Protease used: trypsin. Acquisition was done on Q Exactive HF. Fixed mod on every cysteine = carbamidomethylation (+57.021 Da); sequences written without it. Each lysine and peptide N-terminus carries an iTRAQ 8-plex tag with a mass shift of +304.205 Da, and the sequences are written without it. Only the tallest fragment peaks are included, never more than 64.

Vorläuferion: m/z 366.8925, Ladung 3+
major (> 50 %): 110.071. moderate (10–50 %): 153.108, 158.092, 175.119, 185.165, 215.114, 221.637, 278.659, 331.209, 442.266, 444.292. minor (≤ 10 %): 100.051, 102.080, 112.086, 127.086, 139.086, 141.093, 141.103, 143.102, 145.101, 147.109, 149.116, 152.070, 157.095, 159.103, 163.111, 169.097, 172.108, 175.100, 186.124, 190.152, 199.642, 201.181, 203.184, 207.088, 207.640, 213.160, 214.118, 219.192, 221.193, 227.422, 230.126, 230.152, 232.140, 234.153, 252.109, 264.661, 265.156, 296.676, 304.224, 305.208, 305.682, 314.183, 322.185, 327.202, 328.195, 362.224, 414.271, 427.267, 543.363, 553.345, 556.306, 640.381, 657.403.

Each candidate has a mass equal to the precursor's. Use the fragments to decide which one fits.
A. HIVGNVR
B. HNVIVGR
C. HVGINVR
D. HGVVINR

Best fit: B
b and y ions that find a matching peak: 4 for A, 11 for B, 4 for C and 4 for D.

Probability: 99%
Peak assignments:
m/z 110.071: immonium H
m/z 112.086: immonium R-NH3
m/z 157.095: int VG
m/z 158.092: y1-NH3
m/z 175.119: y1
m/z 185.165: int VI-CO
m/z 186.124: int NV-CO
m/z 213.160: int VI
m/z 214.118: int NV
m/z 215.114: y2-NH3
m/z 221.637: b1^2
m/z 232.140: y2
m/z 278.659: b2^2
m/z 314.183: y3-NH3
m/z 327.202: int NVI
m/z 328.195: b3^2
m/z 331.209: y3
m/z 414.271: a1
m/z 427.267: y4-NH3
m/z 442.266: b1
m/z 444.292: y4
m/z 543.363: y5
m/z 556.306: b2
m/z 640.381: y6-NH3
m/z 657.403: y6